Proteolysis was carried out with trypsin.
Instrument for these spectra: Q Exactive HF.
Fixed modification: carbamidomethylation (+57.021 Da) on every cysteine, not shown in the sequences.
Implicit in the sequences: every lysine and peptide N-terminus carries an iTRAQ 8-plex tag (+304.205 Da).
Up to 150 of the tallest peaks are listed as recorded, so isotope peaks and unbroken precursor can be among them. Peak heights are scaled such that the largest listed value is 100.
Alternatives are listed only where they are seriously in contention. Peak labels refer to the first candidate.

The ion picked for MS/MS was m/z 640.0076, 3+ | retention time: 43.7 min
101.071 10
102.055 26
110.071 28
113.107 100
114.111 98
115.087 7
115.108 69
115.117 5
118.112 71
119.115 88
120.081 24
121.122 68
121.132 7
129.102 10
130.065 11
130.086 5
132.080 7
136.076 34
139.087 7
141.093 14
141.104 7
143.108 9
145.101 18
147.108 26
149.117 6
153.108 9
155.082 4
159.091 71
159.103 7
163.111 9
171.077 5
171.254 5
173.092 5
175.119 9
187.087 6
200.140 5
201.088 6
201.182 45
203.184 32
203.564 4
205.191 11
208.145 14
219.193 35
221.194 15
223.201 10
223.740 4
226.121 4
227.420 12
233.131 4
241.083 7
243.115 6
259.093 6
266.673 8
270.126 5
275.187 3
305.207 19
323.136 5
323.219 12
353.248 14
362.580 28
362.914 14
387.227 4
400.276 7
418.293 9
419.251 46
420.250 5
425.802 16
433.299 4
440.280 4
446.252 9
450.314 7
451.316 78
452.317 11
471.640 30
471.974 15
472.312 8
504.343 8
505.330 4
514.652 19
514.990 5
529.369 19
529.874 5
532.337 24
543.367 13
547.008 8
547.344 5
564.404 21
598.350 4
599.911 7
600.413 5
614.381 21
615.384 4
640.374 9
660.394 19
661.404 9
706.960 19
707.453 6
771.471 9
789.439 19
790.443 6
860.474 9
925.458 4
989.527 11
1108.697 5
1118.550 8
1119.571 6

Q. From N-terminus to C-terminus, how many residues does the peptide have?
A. Number of residues: 10.

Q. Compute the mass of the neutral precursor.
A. Computed: 1917.001 Da. Method: (m/z − 1.00728) × 3.

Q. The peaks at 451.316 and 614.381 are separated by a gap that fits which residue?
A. The peaks are 163.065 apart, matching tyrosine (Y) with residue mass 163.063.

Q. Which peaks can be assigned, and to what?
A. 451.316: y1, 614.381: y2, 419.251: b1, 532.337: b2, 660.394: b3, 789.439: b4, 860.474: b5, 989.527: b6, 1118.550: b7, 504.343: a2, 101.071: Imm-Q, 102.055: Imm-E, 136.076: Imm-Y, 159.091: Imm-W, 113.107: tag reporter, 114.111: tag reporter, 115.108: tag reporter, 115.117: tag reporter, 118.112: tag reporter, 119.115: tag reporter, 121.122: tag reporter, 452.317: y1 isotope, 615.384: y2 isotope, 661.404: b3 isotope, 790.443: b4 isotope

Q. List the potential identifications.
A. NLQEAEEWYK
Estimated confidence: confident

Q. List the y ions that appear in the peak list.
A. y1 and y2.

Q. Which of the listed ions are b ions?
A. b1, b2, b3, b4, b5, b6 and b7.